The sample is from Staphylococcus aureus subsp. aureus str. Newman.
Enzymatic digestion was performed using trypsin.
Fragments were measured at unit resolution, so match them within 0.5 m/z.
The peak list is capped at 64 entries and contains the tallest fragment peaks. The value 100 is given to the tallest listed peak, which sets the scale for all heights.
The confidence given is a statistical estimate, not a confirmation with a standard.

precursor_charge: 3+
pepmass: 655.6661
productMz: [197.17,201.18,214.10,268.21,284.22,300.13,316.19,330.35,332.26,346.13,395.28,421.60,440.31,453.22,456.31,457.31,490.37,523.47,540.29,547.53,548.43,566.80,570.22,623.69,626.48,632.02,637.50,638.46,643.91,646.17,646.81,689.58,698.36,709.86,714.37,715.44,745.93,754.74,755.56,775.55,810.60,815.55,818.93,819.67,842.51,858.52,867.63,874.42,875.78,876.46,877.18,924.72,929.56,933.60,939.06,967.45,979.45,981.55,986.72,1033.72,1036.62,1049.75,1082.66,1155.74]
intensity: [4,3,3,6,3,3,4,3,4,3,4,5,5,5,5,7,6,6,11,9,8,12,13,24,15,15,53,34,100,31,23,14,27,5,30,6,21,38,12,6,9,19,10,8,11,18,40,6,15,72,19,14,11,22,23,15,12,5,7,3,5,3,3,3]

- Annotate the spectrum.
  b2 = 214.10, y2 = 268.21, a3 = 300.13, y8-18^2 = 456.31, b4 = 457.31, b8^2 = 490.37, b10-18^2 = 566.80, b5 = 570.22, b11^2 = 626.48, b12-18^2 or b12-17^2 = 646.17, y12^2 = 698.36, y6 = 714.37, y6 M+1 = 715.44, y13-18^2 = 745.93, y13^2 = 754.74, y14-18^2 = 810.60, y7 = 815.55, y14^2 = 819.67, y15-18^2 = 867.63, y15^2 = 876.46, y8 = 929.56, y16^2 = 933.60, b8 = 979.45, b9 = 1036.62

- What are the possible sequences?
  VNNEIR(+10.01)QDGNTGEM(+15.99)ILK(+8.01)
Probability: 99%